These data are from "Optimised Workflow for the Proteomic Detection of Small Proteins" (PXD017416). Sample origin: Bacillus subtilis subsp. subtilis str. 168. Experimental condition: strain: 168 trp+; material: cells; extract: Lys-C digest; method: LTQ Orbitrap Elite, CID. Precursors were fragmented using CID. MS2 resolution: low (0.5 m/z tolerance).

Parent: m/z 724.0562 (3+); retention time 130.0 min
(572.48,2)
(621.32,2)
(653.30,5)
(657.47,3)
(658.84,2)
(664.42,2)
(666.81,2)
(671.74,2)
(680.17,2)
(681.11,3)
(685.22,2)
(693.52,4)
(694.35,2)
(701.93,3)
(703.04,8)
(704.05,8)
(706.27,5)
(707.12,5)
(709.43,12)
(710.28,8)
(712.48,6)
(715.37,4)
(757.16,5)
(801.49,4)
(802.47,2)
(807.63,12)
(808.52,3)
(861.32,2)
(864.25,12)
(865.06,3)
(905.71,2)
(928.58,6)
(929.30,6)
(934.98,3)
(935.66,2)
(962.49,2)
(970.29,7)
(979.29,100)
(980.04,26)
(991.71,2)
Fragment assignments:
y6	664.42
y7 +H	801.49
y14++	807.63
y15++ +L	864.25
y17++ +TE	979.29
y7 M+1	802.47
Putative IDs:
  [Carbamidomethyl]-GVTELTAEERLLHAIFGEK [unlikely]